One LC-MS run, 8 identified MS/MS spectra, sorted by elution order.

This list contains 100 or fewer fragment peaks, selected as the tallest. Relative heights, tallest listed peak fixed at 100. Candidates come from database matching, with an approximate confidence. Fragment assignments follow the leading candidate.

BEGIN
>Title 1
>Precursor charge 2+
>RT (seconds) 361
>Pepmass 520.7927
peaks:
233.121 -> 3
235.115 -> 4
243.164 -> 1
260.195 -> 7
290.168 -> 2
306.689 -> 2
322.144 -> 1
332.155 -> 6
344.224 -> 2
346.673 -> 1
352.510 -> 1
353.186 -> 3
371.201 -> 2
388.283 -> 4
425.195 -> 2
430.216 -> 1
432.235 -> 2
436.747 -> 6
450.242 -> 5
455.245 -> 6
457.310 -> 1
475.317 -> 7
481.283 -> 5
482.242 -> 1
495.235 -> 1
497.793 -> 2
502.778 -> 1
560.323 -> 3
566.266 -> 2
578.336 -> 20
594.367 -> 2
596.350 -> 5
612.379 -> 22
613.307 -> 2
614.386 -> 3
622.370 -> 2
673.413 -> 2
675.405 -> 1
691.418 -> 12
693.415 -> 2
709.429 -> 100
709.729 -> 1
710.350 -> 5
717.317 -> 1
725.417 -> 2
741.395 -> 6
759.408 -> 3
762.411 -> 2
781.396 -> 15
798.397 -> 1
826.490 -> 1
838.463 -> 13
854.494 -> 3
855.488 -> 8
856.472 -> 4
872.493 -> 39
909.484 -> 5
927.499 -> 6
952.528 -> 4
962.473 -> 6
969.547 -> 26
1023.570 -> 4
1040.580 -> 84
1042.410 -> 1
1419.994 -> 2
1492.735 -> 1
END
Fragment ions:
y2	260.195
y3	388.283
y4	475.317
y5	612.379
y5^2	306.689
y6	709.429
y7	872.493
y7^2	436.747
y8	969.547
b3	332.155
b5	566.266
b7	781.396
b8	909.484
b8^2	455.245
y2-NH3	243.164
y4-H2O	457.310
y5-H2O	594.367
y6-H2O	691.418
y7-H2O	854.494
y8-NH3	952.528
p	1040.580
internal-PH	235.115
internal-PHS	322.144
internal-SKK	344.224
internal-HSK	353.186
internal-PHSK	450.242
internal-HSKK	481.283
internal-PYPH	495.235
internal-PHSKK	578.336
internal-PYPHSK	710.350
Likeliest peptide: APYPHSKKL (prob. 0.99)

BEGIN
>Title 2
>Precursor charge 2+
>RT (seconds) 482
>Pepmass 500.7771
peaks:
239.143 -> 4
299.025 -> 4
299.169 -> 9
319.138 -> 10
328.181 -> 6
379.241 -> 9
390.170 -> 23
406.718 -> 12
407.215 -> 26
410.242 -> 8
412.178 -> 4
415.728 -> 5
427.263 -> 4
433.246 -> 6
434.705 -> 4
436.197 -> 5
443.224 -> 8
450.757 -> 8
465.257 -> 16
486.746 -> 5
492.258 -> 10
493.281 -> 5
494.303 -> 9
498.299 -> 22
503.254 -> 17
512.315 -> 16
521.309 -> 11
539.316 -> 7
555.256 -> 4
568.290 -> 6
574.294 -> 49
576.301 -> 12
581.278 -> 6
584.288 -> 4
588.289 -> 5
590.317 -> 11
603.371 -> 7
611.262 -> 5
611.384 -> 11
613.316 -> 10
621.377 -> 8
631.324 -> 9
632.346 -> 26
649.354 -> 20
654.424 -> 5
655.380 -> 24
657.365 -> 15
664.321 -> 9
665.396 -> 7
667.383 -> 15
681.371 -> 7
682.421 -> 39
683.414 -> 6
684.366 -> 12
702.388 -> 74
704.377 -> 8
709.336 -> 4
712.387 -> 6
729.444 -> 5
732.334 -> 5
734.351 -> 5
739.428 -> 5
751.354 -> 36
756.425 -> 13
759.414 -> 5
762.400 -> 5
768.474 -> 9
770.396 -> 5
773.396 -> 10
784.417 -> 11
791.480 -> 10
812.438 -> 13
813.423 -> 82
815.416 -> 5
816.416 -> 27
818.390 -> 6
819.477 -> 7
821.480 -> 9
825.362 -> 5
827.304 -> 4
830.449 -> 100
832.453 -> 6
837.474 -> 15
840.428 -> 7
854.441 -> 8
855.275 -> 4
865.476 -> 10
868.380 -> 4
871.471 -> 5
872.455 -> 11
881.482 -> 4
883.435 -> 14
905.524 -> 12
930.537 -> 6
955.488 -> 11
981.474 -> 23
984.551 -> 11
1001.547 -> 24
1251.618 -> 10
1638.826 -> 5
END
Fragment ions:
y2	319.138
y3	390.170
y4	503.254
y5	574.294
y6	702.388
y7	830.449
y7^2	415.728
y8^2	465.257
b3	299.169
b4	427.263
b5	498.299
b6	611.384
b7	682.421
b8	819.477
b8^2	410.242
y7-NH3	813.423
y7-NH3^2	407.215
b7-NH3	665.396
a7	654.424
a8	791.480
b7 isotope	683.414
Likeliest peptide: AVQKAIAHY (prob. 0.99)

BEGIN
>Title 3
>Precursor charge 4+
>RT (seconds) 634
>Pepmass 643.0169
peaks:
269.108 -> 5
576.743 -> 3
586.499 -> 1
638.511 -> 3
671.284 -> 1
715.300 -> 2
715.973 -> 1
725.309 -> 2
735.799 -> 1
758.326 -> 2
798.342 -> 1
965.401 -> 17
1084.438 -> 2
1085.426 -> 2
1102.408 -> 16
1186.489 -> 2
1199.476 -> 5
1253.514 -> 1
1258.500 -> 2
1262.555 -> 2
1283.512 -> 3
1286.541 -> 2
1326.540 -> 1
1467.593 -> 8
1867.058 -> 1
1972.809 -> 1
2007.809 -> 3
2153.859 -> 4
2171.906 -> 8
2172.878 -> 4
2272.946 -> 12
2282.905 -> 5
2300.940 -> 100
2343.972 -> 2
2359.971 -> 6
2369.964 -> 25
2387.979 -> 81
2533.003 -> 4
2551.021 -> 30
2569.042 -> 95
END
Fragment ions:
y2	269.108
y11	1283.512
y13	1467.593
b8	965.401
b11	1286.541
b19	2171.906
b20	2300.940
b21	2387.979
b9-H2O	1084.438
b9-NH3	1085.426
b12-NH3	1326.540
b14-NH3^2	735.799
b20-H2O	2282.905
b21-H2O	2369.964
a20	2272.946
a21	2359.971
p-H2O^4	638.511
p	2569.042
b19 isotope	2172.878
Likeliest peptide: GRDRDYSDHPSGGSYRDSYESY (prob. 0.90)

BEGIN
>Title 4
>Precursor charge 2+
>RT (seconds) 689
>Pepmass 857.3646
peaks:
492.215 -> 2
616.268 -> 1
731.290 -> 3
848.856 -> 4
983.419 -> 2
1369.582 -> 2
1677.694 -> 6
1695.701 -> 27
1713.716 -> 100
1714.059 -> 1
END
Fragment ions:
y4	616.268
y5	731.290
b4	492.215
b8	983.419
b11	1369.582
p-NH3^2	848.856
p	1713.716
Likeliest peptide: RGYDRGYDDRDYY (prob. 0.90)

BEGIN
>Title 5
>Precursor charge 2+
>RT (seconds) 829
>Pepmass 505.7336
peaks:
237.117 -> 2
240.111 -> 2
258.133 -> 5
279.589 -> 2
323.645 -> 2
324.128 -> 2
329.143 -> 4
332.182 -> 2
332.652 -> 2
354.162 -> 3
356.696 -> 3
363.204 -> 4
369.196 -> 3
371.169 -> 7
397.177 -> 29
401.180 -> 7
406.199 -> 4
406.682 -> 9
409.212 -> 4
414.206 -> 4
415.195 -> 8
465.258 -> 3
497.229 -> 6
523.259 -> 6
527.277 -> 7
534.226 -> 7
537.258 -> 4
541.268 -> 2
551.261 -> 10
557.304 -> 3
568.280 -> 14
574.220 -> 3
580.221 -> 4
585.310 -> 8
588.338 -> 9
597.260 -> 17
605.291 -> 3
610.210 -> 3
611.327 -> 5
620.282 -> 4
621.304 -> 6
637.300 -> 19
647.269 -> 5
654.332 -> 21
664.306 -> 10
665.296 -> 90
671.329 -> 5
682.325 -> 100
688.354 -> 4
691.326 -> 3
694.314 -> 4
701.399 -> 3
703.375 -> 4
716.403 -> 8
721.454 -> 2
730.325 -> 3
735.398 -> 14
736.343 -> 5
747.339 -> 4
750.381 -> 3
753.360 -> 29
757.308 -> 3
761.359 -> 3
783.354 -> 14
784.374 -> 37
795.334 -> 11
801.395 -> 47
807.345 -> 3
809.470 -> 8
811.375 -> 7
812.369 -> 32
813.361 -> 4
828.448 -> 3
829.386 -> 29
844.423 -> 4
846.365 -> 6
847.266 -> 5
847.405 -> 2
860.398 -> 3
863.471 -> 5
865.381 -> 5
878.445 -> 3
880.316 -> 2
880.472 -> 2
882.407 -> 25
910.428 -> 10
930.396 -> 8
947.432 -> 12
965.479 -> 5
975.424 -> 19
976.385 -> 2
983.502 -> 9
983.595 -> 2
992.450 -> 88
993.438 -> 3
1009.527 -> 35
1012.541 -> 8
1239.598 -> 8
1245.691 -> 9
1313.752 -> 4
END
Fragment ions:
y2	329.143
y5	597.260
y6	753.360
y7	882.407
b3	414.206
b5	568.280
b6	682.325
b7	829.386
b7^2	415.195
y5-NH3	580.221
y6-NH3	736.343
y7-NH3	865.381
b3-NH3	397.177
b5-NH3	551.261
b6-H2O	664.306
b6-NH3	665.296
b6-H2O^2	332.652
b7-H2O	811.375
b7-NH3	812.369
b7-H2O^2	406.199
b7-NH3^2	406.682
a6	654.332
a7	801.395
p-NH3^2	497.229
b7-NH3 isotope	813.361
Likeliest peptide: QERPGNFY (prob. 0.99)

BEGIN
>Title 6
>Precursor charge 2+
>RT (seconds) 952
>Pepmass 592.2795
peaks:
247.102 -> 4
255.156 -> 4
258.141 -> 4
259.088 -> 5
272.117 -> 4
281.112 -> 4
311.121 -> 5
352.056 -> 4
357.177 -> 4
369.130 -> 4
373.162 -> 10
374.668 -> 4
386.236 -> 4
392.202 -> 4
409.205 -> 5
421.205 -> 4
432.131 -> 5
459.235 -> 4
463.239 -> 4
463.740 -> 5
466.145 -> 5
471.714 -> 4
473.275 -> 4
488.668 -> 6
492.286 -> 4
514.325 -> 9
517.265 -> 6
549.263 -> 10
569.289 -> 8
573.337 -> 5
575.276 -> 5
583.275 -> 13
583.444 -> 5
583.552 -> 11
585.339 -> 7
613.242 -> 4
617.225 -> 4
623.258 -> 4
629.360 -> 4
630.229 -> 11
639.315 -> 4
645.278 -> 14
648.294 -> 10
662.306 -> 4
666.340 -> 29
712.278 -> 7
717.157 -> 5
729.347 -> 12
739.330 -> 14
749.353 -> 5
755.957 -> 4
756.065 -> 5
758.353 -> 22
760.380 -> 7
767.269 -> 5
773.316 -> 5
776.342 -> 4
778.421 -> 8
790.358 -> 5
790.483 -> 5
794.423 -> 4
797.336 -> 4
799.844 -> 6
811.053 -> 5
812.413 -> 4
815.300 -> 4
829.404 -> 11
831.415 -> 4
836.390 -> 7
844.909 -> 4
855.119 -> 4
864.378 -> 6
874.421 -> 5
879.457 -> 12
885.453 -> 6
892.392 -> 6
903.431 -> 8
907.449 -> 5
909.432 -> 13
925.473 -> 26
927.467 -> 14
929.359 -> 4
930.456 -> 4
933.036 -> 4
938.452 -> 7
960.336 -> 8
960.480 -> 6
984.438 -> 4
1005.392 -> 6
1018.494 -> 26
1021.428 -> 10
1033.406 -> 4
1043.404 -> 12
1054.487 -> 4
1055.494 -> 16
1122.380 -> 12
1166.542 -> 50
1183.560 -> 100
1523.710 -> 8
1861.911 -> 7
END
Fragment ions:
y2	281.112
y3	409.205
y6	666.340
y7	794.423
y8	925.473
y8^2	463.239
y9	1054.487
b2	259.088
b6	662.306
b8	903.431
b9	1018.494
y8-H2O	907.449
b6-NH3	645.278
b7-NH3	758.353
b8-H2O	885.453
p-H2O^2	583.275
p	1183.560
internal-SGL	258.141
internal-KSGL	386.236
Likeliest peptide: EEMKSGLKDF (prob. 0.99)

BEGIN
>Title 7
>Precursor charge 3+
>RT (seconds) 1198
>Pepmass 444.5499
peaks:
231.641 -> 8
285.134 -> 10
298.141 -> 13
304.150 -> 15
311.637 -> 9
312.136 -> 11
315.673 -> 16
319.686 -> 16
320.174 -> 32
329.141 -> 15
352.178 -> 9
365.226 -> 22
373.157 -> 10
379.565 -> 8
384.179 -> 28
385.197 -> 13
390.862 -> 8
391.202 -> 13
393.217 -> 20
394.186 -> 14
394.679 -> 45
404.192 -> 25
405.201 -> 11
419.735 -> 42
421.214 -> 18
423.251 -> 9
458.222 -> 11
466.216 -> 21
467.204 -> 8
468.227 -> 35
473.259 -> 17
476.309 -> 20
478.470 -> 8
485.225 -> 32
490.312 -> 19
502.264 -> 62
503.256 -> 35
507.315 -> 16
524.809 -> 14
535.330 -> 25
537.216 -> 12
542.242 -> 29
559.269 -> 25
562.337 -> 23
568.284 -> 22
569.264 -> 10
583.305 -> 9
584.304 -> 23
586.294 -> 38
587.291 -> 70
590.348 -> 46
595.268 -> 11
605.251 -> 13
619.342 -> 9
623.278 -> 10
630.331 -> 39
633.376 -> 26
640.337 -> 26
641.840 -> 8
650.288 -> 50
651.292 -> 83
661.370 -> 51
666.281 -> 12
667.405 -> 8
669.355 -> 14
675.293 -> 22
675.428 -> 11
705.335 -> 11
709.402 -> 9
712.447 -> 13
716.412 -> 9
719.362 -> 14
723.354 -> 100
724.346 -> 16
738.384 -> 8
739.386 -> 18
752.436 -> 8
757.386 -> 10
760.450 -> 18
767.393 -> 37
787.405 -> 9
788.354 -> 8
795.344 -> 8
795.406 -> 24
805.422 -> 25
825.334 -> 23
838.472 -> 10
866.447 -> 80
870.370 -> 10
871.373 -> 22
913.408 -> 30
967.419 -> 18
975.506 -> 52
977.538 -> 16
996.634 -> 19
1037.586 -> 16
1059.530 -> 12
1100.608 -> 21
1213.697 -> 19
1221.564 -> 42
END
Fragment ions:
y2	329.141
y3	466.216
y4	595.268
y5	666.281
y7	870.370
y8	967.419
b3	365.226
b4^2	231.641
b8	866.447
b9^2	502.264
y6-H2O	795.344
Likeliest peptide: HVKPGFAEHFY (prob. 0.90)

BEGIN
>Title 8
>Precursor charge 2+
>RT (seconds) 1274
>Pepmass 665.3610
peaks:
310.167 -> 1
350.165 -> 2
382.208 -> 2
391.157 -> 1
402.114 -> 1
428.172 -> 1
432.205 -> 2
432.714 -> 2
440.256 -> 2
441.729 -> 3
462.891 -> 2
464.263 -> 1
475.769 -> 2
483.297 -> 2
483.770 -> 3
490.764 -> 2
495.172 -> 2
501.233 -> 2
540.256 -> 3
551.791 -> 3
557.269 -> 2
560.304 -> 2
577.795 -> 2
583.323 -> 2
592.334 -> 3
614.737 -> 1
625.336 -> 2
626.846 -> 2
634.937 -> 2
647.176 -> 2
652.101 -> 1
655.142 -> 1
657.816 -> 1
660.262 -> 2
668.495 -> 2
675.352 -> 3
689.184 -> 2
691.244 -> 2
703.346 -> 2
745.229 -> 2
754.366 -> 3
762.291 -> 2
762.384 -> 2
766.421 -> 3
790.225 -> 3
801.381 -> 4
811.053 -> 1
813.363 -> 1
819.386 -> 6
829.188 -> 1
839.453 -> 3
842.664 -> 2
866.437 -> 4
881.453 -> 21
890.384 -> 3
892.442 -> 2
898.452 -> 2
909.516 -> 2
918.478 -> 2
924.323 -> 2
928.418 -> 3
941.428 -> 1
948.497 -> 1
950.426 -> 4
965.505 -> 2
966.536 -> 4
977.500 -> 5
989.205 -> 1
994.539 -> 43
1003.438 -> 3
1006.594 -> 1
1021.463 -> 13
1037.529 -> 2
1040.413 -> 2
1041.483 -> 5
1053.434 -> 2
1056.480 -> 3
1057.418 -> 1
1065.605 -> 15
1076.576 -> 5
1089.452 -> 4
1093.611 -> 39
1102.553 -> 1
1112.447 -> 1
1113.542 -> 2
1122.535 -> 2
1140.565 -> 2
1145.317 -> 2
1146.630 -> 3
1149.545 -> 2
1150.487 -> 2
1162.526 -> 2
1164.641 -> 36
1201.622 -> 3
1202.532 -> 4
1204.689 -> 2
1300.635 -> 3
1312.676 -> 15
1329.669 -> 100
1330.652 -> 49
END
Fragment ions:
y10	1201.622
b6	766.421
b7	881.453
b8	994.539
b9	1093.611
b10	1164.641
b7-NH3^2	432.714
b8-NH3	977.500
b9-NH3	1076.576
b10-H2O	1146.630
a8	966.536
a9	1065.605
Likeliest peptide: KPRQQQDLVAF (prob. 0.99)

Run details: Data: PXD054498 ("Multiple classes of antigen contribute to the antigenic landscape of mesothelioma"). Sample: Homo sapiens. Sample details: material: pleural effusion cells; clinical group: epithelioid malignant pleural mesothelioma; extract: HLA class I peptides (W6/32 immunoprecipitation). Was there a digestion step? No, the peptides were measured without protease treatment. Source instrument: Bruker Daltonics timsTOF series.